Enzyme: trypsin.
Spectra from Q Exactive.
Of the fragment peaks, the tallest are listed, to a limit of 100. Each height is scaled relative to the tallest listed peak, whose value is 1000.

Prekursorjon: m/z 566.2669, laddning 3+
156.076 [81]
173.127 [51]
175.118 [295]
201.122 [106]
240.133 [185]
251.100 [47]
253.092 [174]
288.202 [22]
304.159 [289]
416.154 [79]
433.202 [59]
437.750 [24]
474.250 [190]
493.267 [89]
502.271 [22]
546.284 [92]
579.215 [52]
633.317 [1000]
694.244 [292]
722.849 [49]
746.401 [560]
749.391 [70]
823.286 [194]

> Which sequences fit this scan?
HN[Deamidated]YYDEKISLEER
Confidence: confident, 98%

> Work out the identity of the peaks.
| m/z | ion |
|---|---|
| 175.12 | y1 |
| 304.16 | y2 |
| 433.20 | y3 |
| 546.28 | y4 |
| 633.32 | y5 |
| 746.40 | y6 |
| 437.75 | y7^2+ |
| 502.27 | y8^2+ |
| 722.85 | y11^2+ |
| 253.09 | b2 |
| 416.15 | b3 |
| 579.22 | b4 |
| 694.24 | b5 |
| 823.29 | b6 |
| 493.27 | y8-H2O^2+ |
| 173.13 | int IS-CO |
| 201.12 | int IS |

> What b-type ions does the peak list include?
b2, b3, b4, b5 and b6.

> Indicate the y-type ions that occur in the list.
y1, y2, y3, y4, y5, y6, y7, y8 and y11.

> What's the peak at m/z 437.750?
The annotation at m/z 437.750 is y7^2+, which stands for the last 7 residues (KISLEER), charge 2+.